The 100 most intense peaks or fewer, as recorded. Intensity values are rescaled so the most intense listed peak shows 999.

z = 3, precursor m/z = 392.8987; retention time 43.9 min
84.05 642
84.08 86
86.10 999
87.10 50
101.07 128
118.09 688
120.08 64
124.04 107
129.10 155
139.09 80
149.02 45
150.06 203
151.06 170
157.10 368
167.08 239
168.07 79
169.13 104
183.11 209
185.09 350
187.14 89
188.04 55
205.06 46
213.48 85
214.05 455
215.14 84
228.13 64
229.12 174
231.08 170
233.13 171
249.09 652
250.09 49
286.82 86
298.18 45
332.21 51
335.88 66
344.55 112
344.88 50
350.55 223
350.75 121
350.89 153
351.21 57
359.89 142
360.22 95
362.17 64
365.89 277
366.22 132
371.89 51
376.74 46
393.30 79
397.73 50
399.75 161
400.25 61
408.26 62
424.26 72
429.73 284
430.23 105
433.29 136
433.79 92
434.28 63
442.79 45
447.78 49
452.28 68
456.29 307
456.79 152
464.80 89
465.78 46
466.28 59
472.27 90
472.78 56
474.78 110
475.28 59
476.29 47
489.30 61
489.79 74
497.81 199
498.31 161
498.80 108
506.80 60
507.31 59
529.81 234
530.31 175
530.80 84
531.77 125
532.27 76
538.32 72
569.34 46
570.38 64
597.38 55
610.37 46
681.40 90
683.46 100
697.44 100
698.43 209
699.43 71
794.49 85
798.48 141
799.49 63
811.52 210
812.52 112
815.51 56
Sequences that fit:
1. TM[Oxidation]ITKRLAQV 0.99
Modified residues: oxidation on M2
Formula: C50H93N15O15S
Calculated mass: 1175.6696 Da
Precursor error: +3.9 ppm
Matched intensity: 43%
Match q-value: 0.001
Organism: Homo sapiens
Precursor neutral mass: 1175.674 Da
Peak assignments:
- 118.09: y1
- 815.51: y7
- 408.26: y7(2+)
- 464.80: y8(2+)
- 538.32: y9(2+)
- 249.09: b2
- 362.17: b3
- 466.28: b8(2+)
- 228.13: y2-18
- 229.12: y2-17
- 569.34: y5-17
- 697.44: y6-17
- 798.48: y7-17
- 399.75: y7-17(2+)
- 456.29: y8-17(2+)
- 529.81: y9-17(2+)
- 185.09: b2-64
- 231.08: b2-18
- 298.18: b3-64
- 84.05: imm Q-17
- 84.08: imm K-17
- 86.10: imm L/I
- 101.07: imm Q
- 87.10: imm L/I iso1
- 250.09: b2 iso1
- 400.25: y7-17(2+) iso1
- 456.79: y8-17(2+) iso1
- 530.31: y9-17(2+) iso1
- 530.80: y9-17(2+) iso2
- 799.49: y7-17 iso1

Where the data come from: Sample organism: Homo sapiens. The sample: strain: HAP1; material: cultured cells; extract: HLA class I immunopeptides (W6/32 immunoprecipitation). There was no protease digestion in this experiment. Mass spectrometer: Q Exactive HF. Fragmentation method: HCD.